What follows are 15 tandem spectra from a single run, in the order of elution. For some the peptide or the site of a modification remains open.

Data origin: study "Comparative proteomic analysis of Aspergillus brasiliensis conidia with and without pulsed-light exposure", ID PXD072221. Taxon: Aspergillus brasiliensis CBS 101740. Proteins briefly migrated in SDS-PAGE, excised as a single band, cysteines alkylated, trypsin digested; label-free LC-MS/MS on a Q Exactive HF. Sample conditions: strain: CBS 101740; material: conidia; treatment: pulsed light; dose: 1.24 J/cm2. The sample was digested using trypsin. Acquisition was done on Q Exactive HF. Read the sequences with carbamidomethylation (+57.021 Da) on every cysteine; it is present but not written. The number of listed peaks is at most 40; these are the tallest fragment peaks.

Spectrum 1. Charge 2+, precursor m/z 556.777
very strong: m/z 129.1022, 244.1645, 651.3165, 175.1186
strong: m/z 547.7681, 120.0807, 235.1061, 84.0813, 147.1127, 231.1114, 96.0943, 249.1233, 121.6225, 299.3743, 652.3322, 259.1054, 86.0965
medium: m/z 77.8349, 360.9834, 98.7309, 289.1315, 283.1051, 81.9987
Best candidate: no peptide assigned

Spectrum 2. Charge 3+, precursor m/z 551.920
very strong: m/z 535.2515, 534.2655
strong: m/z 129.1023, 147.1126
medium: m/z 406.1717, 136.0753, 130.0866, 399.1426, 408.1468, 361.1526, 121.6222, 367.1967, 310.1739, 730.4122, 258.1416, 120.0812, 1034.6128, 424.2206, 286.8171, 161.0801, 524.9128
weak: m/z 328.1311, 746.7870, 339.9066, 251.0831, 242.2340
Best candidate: unknown

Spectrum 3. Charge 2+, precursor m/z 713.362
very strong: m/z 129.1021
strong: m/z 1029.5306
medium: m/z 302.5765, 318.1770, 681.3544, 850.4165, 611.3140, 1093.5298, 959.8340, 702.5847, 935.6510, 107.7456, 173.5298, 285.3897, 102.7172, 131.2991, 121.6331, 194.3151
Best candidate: GFKGSVANM[+15.9949]SLGGGK
Conf.: strong
PTMs: oxidation on M9 | Elemental formula: C60H100N18O20S | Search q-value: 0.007 | Protein match: Peptidase S8/S53 domain-containing protein (ASPBRDRAFT_54314, A0A1L9ULD7) | Position in protein: 276-290 | Protein's organism: Aspergillus brasiliensis
What each peak is:
* 129.1021 = y1-H2O
* 318.1770 = y4
* 611.3140 = y13 2+
* 850.4165 = y9
* 1029.5306 = y12-CH4SO
* 1093.5298 = y12

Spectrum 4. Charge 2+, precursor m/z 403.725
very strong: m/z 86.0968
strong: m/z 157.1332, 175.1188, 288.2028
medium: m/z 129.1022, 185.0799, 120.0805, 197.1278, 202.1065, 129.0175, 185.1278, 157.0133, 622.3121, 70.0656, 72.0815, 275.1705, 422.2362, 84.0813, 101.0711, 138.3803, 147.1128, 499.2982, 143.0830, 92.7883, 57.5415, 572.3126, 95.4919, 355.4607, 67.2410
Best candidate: LAAEFQK
Conf.: moderate
What each peak is:
* 84.0813 = imm K-NH3
* 86.0968 = imm L/I
* 101.0711 = imm Q
* 120.0805 = imm F
* 129.1022 = y1-H2O
* 147.1128 = y1
* 157.1332 = a2
* 185.1278 = b2
* 275.1705 = y2
* 422.2362 = y3
* 622.3121 = y5

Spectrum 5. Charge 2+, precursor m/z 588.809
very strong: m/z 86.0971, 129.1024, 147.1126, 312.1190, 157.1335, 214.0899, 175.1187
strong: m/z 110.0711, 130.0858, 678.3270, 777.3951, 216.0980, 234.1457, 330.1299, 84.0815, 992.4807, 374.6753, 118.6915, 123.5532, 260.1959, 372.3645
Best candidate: LASQVESEVSK
Conf.: strong
PTMs: none | Elemental formula: C49H85N13O20 | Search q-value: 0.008 | Protein match: EDC4-like protein pdc1 beta-propeller domain-containing protein (ASPBRDRAFT_42762, A0A1L9UMN5) | Position in protein: 1287-1297 | Protein's organism: Aspergillus brasiliensis
What each peak is:
* 84.0815 = imm K-NH3
* 86.0971 = imm L/I
* 129.1024 = y1-H2O
* 130.0858 = y1-NH3
* 147.1126 = y1
* 157.1335 = a2
* 216.0980 = SQ internal
* 234.1457 = y2
* 678.3270 = y6
* 777.3951 = y7
* 992.4807 = y9

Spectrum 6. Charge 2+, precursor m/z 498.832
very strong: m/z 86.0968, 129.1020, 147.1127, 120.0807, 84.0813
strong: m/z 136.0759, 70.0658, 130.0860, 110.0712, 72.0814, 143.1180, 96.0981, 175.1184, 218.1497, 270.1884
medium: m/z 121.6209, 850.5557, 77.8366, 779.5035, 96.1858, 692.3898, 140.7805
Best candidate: IRPIVSLAK
Conf.: moderate
What each peak is:
* 70.0658 = imm P
* 72.0814 = imm V
* 84.0813 = imm K-NH3
* 86.0968 = imm L/I
* 129.1020 = y1-H2O
* 130.0860 = y1-NH3
* 147.1127 = y1
* 218.1497 = y2
* 270.1884 = b2
* 779.5035 = b7
* 850.5557 = b8

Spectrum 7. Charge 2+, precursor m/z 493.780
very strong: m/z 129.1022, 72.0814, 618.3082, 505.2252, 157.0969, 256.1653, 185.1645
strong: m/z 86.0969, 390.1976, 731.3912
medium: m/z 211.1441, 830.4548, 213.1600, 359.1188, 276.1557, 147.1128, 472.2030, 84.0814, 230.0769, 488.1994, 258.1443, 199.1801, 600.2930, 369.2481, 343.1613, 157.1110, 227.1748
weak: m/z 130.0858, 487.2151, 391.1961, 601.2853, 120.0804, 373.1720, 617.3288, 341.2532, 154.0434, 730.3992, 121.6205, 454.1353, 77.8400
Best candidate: LIAADLDQK
Conf.: weak
Also possible: LIAALDDQK, very weak
The peaks leave doubt about the order of one residue pair.
What each peak is (top candidate):
* 84.0814 = imm K-NH3
* 86.0969 = imm L/I
* 129.1022 = y1-H2O
* 130.0858 = y1-NH3
* 147.1128 = y1
* 199.1801 = a2
* 227.1748 = b2
* 256.1653 = IAA internal
* 258.1443 = y2-NH3
* 341.2532 = a4
* 369.2481 = b4
* 373.1720 = y3-NH3
* 390.1976 = y3
* 472.2030 = DLDQ internal
* 600.2930 = y5-H2O
* 601.2853 = y5-NH3
* 618.3082 = y5

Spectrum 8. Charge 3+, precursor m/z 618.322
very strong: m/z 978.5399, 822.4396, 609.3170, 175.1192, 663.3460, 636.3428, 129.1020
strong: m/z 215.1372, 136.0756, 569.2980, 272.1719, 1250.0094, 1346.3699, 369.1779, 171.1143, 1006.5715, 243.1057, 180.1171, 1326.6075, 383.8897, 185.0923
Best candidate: unidentified

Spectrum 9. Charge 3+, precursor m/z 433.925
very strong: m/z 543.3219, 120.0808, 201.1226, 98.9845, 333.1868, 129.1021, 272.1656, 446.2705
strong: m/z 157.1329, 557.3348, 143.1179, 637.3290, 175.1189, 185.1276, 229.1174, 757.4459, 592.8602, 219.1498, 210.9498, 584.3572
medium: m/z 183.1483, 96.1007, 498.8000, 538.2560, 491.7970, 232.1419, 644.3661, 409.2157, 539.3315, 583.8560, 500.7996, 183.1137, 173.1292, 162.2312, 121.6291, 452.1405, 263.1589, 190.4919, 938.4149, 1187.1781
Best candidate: IKVTSLDPLTGR
Conf.: strong
PTMs: none | Elemental formula: C57H102N16O18 | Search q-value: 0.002 | Protein match: ER membrane protein complex subunit 1 (ASPBRDRAFT_150537, A0A1L9ULJ4) | Position in protein: 214-225 | Protein's organism: Aspergillus brasiliensis
What each peak is:
* 175.1189 = y1
* 232.1419 = y2
* 263.1589 = y5-H2O 2+
* 272.1656 = y5 2+
* 333.1868 = y3
* 446.2705 = y4
* 543.3219 = y5
* 757.4459 = b7

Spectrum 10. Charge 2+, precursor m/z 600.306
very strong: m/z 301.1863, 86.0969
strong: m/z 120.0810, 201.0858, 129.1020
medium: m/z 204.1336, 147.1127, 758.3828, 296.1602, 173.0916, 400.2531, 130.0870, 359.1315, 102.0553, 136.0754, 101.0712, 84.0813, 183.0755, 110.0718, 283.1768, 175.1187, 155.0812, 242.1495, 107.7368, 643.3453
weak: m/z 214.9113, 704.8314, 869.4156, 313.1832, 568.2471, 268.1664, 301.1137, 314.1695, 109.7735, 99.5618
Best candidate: EAIQDGWVPGK
Conf.: very strong
PTMs: none | Elemental formula: C54H82N14O17 | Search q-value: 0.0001 | Protein match: Ketol-acid reductoisomerase, mitochondrial (ASPBRDRAFT_45871, A0A1L9UCW8) | Position in protein: 121-131 | Protein's organism: Aspergillus brasiliensis
What each peak is:
* 84.0813 = imm K-NH3
* 86.0969 = imm L/I
* 101.0712 = imm Q
* 102.0553 = a1
* 129.1020 = y1-H2O
* 130.0870 = y1-NH3
* 147.1127 = y1
* 155.0812 = PG internal
* 173.0916 = a2
* 183.0755 = b2-H2O
* 201.0858 = b2
* 204.1336 = y2
* 242.1495 = IQ internal
* 283.1768 = y3-H2O
* 296.1602 = b3-H2O
* 301.1137 = QDG internal
* 301.1863 = y3
* 313.1832 = AIQ internal
* 314.1695 = b3
* 359.1315 = DGW internal
* 400.2531 = y4
* 643.3453 = y6
* 758.3828 = y7
* 869.4156 = y8-NH3

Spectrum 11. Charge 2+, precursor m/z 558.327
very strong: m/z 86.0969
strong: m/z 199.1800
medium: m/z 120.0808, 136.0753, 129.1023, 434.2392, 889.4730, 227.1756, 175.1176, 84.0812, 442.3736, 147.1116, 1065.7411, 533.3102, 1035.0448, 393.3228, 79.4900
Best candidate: LLELNVWTK
Conf.: strong
PTMs: none | Elemental formula: C53H86N12O14 | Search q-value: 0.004 | Protein match: FAD/NAD(P)-binding domain-containing protein (ASPBRDRAFT_30847, A0A1L9UHM4) | Position in protein: 282-290 | Protein's organism: Aspergillus brasiliensis
What each peak is:
* 84.0812 = imm K-NH3
* 86.0969 = imm L/I
* 129.1023 = y1-H2O
* 147.1116 = y1
* 199.1800 = a2
* 227.1756 = b2
* 434.2392 = y3
* 533.3102 = y4
* 889.4730 = y7

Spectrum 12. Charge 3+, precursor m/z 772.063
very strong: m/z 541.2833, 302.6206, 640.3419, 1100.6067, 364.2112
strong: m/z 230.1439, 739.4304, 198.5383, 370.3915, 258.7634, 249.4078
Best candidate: LSTLYDKYIEYADVVATHGR
Conf.: weak
What each peak is:
* 541.2833 = y5
* 640.3419 = y6
* 739.4304 = y7

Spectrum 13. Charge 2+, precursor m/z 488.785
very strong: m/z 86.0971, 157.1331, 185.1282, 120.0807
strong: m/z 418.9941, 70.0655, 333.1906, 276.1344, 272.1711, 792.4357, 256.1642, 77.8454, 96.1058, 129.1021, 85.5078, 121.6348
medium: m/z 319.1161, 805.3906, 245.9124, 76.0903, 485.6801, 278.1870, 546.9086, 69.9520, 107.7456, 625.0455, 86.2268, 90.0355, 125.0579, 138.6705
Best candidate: none found

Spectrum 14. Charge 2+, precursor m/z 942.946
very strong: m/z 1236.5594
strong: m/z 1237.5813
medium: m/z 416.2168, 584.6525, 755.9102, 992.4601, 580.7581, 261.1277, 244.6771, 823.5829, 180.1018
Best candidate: IM[+15.9949]M[+15.9949]LQPFSNFEGWPR
Conf.: weak
What each peak is:
* 261.1277 = b2
* 992.4601 = y8
* 1236.5594 = y10

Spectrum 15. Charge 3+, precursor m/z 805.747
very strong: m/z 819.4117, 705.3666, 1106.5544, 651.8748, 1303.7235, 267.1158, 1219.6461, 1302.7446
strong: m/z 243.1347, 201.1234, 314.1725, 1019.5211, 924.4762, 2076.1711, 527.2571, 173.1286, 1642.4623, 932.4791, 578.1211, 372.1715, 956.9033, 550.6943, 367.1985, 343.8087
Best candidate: not identified